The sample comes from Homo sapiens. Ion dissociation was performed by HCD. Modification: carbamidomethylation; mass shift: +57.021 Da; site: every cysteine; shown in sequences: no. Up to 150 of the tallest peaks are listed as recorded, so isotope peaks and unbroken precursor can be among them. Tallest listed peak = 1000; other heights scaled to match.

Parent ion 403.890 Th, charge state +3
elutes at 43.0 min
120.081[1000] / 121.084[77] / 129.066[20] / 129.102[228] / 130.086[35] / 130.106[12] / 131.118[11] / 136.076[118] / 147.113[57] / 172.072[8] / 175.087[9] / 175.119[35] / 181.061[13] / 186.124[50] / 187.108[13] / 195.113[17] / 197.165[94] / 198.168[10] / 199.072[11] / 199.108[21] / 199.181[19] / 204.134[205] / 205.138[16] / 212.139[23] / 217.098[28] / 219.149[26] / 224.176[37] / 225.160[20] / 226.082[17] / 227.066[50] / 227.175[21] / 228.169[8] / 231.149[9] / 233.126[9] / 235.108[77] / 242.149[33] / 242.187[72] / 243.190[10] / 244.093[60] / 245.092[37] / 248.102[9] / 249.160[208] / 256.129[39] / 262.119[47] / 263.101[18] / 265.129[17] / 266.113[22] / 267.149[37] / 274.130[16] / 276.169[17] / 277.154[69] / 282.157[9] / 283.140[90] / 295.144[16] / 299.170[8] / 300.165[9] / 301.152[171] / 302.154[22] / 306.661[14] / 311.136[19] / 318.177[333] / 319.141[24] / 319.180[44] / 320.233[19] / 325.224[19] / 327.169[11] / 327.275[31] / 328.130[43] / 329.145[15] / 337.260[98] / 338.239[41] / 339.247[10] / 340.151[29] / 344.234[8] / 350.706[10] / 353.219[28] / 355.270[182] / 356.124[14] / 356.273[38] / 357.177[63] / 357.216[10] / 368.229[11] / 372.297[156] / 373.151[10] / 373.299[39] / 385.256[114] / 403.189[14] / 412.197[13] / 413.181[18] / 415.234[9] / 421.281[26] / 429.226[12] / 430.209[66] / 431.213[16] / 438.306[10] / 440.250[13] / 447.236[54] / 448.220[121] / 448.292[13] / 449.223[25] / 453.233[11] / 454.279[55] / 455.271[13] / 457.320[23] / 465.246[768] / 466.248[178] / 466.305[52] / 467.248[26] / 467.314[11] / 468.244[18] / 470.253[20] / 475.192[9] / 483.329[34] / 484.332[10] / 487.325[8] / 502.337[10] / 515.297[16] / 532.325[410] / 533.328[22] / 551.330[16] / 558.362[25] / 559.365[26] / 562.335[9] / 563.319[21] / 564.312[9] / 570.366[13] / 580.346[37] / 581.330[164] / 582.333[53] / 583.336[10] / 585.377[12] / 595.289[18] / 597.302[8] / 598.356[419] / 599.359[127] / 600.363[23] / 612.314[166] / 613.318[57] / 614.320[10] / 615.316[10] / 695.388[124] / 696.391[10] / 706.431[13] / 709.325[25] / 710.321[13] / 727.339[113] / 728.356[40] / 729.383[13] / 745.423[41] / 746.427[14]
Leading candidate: KLLQDFFNGK (0.90)
Mods: none | Elemental formula: C57H88N14O15 | Calculated mass: 1208.6554 Da | Intensity explained: 67% | Backbone bonds with an ion: 8 of 9 | Observed mass: 1208.648 Da
Matched peaks:
120.08 F immonium
465.25 y4
598.36 b5
318.18 y3
129.10 y1-H2O
204.13 y2
355.27 b3
466.25 y4 13C
301.15 y3-NH3
612.31 y5
581.33 b5-NH3
599.36 b5 13C
448.22 y4-NH3
727.34 y6
337.26 b3-H2O
121.08 F immonium 13C
235.11 internal-DF-CO
242.19 b2
357.18 internal-LQD
244.09 internal-QD
147.11 y1
613.32 y5 13C
447.24 y4-H2O
582.33 b5-NH3 13C
466.31 b4-NH3
186.12 y2-H2O
262.12 internal-FN
319.18 y3 13C
745.42 b6
356.27 b3 13C
267.15 internal-FF-CO
224.18 b2-H2O
580.35 b5-H2O
130.09 y1-NH3
483.33 b4
242.15 internal-LQ
327.28 a3
467.25 y4 13C2
709.33 y6-H2O
449.22 y4-NH3 13C
319.14 internal-FNG
600.36 b5 13C2
302.15 y3-NH3 13C
227.18 internal-LL
225.16 b2-NH3
199.18 internal-LL-CO
263.10 internal-DF
595.29 y5-NH3
205.14 y2 13C
295.14 internal-FF
746.43 b6 13C
306.66 y5^2
187.11 y2-NH3
130.11 y1-H2O 13C
583.34 b5-NH3 13C2
484.33 b4 13C
614.32 y5 13C2
243.19 b2 13C
300.17 y3-H2O
233.13 y4^2
172.07 internal-NG